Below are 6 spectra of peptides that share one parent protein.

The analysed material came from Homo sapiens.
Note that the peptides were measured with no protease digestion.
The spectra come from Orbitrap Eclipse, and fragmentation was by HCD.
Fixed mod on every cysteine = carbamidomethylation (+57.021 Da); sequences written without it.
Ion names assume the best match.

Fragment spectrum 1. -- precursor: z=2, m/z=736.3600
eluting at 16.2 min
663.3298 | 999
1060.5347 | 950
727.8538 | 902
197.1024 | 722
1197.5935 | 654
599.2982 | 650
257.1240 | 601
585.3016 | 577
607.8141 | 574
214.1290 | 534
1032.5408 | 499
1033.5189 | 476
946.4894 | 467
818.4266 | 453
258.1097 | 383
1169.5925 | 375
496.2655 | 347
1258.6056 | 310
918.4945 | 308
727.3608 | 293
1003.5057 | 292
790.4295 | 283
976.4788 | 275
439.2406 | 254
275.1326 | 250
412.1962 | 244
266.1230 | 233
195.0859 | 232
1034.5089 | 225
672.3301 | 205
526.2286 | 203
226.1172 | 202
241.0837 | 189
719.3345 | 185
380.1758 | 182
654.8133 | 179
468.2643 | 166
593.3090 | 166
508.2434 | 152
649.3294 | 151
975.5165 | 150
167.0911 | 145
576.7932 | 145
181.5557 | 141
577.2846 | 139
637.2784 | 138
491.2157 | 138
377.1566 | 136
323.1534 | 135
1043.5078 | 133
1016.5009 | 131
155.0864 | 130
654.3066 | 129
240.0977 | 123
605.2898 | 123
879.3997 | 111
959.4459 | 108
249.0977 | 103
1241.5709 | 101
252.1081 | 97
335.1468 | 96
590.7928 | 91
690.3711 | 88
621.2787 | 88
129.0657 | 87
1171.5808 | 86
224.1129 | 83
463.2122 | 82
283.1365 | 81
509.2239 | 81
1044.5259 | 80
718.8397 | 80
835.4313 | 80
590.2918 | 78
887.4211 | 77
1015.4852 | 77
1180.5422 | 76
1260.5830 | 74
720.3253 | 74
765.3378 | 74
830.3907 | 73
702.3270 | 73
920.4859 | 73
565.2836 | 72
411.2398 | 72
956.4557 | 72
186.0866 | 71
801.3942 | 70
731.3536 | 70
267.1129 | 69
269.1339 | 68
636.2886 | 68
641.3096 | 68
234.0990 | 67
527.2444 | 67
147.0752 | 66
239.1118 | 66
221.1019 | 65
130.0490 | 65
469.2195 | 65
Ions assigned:
147.08  y1
275.13  y2
412.20  y3
469.22  y4
526.23  y5
654.31  y6
879.40  y8
976.48  y9
1258.61  y12
214.13  b2
439.24  b4
496.27  b5
593.31  b6
690.37  b7
818.43  b8
946.49  b9
1003.51  b10
1060.53  b11
1197.59  b12
599.30  b12++
663.33  b13++
129.07  y1-H2O
130.05  y1-NH3
257.12  y2-H2O
258.11  y2-NH3
637.28  y6-NH3
765.34  y7-NH3
959.45  y9-NH3
1241.57  y12-NH3
621.28  y12-NH3++
197.10  b2-NH3
801.39  b8-NH3
1043.51  b11-NH3
1180.54  b12-NH3
590.29  b12-H2O++
590.79  b12-NH3++
654.81  b13-NH3++
790.43  a8
918.49  a9
975.52  a10
1032.54  a11
1169.59  a12
727.36  precursor-H2O++
727.85  precursor-NH3++
186.09  int QG
226.12  int PQ
252.11  int GGH
Ranking:
#1 GRPQGPPQQGGHQQ (almost certain)

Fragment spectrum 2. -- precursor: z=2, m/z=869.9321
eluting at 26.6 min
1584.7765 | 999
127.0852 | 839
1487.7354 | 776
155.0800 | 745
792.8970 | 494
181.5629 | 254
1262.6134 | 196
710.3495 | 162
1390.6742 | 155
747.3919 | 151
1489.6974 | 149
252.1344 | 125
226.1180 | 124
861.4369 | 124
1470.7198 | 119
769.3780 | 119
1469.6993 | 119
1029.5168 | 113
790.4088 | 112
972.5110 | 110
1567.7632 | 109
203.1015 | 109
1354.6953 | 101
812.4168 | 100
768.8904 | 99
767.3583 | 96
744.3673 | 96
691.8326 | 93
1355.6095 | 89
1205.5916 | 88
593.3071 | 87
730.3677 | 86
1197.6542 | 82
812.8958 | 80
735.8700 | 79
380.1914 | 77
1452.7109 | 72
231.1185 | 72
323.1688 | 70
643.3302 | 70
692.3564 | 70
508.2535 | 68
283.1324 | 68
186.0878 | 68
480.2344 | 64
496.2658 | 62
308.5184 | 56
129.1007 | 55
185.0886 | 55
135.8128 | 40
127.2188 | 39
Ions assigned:
203.10  y2
710.35  y7
767.36  y8
1205.59  y12
1262.61  y13
1390.67  y14
1487.74  y15
744.37  y15++
1584.78  y16
792.90  y16++
155.08  b2
252.13  b3
747.39  b8
972.51  b10
1029.52  b11
768.89  b16++
812.42  b17++
185.09  y2-H2O
1469.70  y15-H2O
1470.72  y15-NH3
735.87  y15-NH3++
1567.76  y16-NH3
730.37  b8-NH3
127.09  a2
861.44  precursor-NH3++
186.09  int QG
226.12  int PQ
323.17  int PPQ
380.19  int PPQG
Ranking:
#1 GPPPQGGRPQGPPQGQSP (almost certain)

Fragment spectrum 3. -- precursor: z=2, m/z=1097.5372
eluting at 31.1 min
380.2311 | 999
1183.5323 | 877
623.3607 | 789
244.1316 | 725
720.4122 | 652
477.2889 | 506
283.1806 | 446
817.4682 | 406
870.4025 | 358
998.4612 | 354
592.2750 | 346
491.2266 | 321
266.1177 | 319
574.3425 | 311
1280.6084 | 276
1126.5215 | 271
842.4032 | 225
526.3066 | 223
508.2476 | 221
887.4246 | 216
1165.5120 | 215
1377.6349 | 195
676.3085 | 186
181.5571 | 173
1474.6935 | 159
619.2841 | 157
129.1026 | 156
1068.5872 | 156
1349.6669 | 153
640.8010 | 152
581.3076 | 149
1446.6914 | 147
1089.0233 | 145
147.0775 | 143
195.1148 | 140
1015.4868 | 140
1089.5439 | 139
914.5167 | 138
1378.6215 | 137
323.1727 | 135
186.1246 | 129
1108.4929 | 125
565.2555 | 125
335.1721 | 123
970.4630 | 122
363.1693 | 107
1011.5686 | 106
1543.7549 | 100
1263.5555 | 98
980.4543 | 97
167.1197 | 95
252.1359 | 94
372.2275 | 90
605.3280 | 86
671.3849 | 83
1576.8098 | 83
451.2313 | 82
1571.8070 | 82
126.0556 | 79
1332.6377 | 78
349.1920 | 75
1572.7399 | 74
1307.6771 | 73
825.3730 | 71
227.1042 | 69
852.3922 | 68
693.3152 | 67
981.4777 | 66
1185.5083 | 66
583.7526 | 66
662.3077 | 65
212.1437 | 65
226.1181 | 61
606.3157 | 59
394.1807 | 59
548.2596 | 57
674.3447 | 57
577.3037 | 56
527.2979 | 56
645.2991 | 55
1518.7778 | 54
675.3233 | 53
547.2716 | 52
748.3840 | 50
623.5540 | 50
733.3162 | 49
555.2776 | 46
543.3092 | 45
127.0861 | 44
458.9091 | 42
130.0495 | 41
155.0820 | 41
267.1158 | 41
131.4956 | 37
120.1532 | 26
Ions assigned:
147.08  y1
244.13  y2
372.23  y3
526.31  y5
623.36  y6
720.41  y7
817.47  y8
914.52  y9
1011.57  y10
1068.59  y11
1518.78  y15
266.12  b3
363.17  b4
491.23  b5
619.28  b6
676.31  b7
733.32  b8
870.40  b9
998.46  b10
1126.52  b11
1183.53  b12
592.28  b12++
1280.61  b13
640.80  b13++
1377.63  b14
1474.69  b15
130.05  y1-NH3
226.12  y2-H2O
227.10  y2-NH3
606.32  y6-NH3
1307.68  y13-NH3
852.39  b9-H2O
980.45  b10-H2O
1108.49  b11-H2O
1165.51  b12-H2O
583.75  b12-NH3++
1263.56  b13-NH3
1015.49  b21-H2O++
335.17  a4
842.40  a9
970.46  a10
1446.69  a15
1089.02  precursor-NH3++
127.09  int GP-CO
155.08  int GP
167.12  int PP-CO
186.12  int GK
195.11  int PP
252.14  int GPP
283.18  int PGK
323.17  int PPQ
349.19  int GPPP
380.23  int PPGK
451.23  int PPQQ
477.29  int PPPGK
574.34  int PPPPGK
Ranking:
#1 (pyro)-QGPPQQGGHQQGPPPPPPGKPQ (almost certain)

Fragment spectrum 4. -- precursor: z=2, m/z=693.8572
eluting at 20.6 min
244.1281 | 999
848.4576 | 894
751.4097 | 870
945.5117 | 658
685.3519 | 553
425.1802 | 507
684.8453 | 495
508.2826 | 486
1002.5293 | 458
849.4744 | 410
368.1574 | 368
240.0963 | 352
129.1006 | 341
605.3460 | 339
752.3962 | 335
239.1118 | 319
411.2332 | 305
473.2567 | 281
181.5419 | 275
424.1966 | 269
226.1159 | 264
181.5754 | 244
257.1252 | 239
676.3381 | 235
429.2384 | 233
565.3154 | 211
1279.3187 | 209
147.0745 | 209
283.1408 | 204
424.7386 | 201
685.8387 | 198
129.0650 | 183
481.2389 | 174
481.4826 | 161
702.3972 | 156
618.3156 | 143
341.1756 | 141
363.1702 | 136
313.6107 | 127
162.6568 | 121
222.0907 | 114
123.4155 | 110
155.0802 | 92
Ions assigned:
147.07  y1
244.13  y2
429.24  y4
751.41  y7
848.46  y8
424.74  y8++
945.51  y9
473.26  y9++
1002.53  y10
257.13  b2
129.07  y1-H2O
226.12  y2-H2O
411.23  y4-H2O
239.11  b2-H2O
240.10  b2-NH3
368.16  b3-NH3
424.20  b4-H2O
425.18  b4-NH3
684.85  precursor-H2O++
685.35  precursor-NH3++
155.08  int GP
283.14  int QGP
508.28  int PPQGK
Ranking:
#1 QQQGPPPPQGKPQ (almost certain)

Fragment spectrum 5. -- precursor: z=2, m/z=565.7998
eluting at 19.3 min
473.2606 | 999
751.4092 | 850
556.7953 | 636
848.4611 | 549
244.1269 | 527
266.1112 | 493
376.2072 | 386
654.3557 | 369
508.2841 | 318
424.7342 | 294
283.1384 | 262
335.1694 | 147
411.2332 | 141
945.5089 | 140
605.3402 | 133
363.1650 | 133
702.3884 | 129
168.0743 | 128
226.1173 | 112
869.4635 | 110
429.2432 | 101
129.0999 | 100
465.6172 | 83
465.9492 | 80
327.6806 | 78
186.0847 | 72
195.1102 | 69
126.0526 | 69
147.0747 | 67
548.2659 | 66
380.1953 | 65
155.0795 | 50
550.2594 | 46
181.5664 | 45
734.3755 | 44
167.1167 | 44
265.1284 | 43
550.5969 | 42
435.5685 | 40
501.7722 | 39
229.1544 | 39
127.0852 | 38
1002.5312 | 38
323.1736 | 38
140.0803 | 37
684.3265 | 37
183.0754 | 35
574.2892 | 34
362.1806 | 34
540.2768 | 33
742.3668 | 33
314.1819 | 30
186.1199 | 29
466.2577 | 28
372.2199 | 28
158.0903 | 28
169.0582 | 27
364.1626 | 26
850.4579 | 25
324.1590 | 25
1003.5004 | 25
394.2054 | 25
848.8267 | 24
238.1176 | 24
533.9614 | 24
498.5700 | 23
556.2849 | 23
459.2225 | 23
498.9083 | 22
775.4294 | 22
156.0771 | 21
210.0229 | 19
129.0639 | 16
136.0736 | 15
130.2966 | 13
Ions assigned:
147.07  y1
244.13  y2
372.22  y3
429.24  y4
654.36  y6
327.68  y6++
751.41  y7
376.21  y7++
848.46  y8
424.73  y8++
945.51  y9
473.26  y9++
1002.53  y10
501.77  y10++
186.08  b2
283.14  b3
380.20  b4
574.29  b6
129.06  y1-H2O
226.12  y2-H2O
411.23  y4-H2O
540.28  y5-NH3
734.38  y7-NH3
168.07  b2-H2O
169.06  b2-NH3
265.13  b3-H2O
266.11  b3-NH3
362.18  b4-H2O
363.17  b4-NH3
556.28  b6-H2O
869.46  b9-H2O
158.09  a2
556.80  precursor-H2O++
127.09  int GP-CO
155.08  int GP
167.12  int PP-CO
195.11  int PP
314.18  int QGK
508.28  int PPQGK
605.34  int PPPQGK
Ranking:
#1 QGPPPPQGKPQ (almost certain)

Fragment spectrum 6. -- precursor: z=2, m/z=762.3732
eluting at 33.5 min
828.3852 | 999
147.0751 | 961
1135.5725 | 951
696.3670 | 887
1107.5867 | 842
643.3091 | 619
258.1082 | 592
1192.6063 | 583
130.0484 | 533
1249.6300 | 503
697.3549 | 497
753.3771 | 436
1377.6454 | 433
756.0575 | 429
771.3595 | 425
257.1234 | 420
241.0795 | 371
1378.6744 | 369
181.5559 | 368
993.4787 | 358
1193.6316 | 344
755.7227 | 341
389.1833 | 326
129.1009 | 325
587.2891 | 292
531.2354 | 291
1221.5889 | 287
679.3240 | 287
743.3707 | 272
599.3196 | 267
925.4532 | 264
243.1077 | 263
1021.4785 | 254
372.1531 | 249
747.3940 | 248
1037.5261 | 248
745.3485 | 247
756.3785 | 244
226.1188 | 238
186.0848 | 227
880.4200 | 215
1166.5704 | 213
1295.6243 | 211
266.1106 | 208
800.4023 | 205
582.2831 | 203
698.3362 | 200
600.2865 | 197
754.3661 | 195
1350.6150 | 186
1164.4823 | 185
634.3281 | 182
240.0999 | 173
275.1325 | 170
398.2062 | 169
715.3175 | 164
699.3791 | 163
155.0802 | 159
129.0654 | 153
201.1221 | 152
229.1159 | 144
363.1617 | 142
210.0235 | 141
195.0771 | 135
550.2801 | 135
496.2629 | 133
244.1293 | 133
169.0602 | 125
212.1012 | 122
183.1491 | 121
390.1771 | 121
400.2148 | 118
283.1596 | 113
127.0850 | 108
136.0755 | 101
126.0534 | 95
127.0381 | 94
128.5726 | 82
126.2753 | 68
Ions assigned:
147.08  y1
275.13  y2
389.18  y4
599.32  y6
696.37  y7
753.38  y8
1166.57  y11
1295.62  y12
229.12  b2
643.31  b5
771.36  b6
828.39  b7
925.45  b8
1135.57  b10
1192.61  b11
1249.63  b12
129.07  y1-H2O
130.05  y1-NH3
257.12  y2-H2O
258.11  y2-NH3
372.15  y4-NH3
582.28  y6-NH3
201.12  a2
743.37  a6
127.09  int GP-CO
155.08  int GP
243.11  int GGQ
Ranking:
#1 IDEERQGPPLGGQQ (almost certain)

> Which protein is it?
Salivary acidic proline-rich phosphoprotein 1/2 (PRH1, P02810).

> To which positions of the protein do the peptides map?
IDEERQGPPLGGQQ (42-55), QQQGPPPPQGKPQ (80-92), QGPPPPQGKPQ (82-92), GRPQGPPQQGGHQQ (123-136), QGPPQQGGHQQGPPPPPPGKPQ (126-147), GPPPQGGRPQGPPQGQSP (148-165).

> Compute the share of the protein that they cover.
The peptides cover 70 of the 166 residues, i.e. 42%.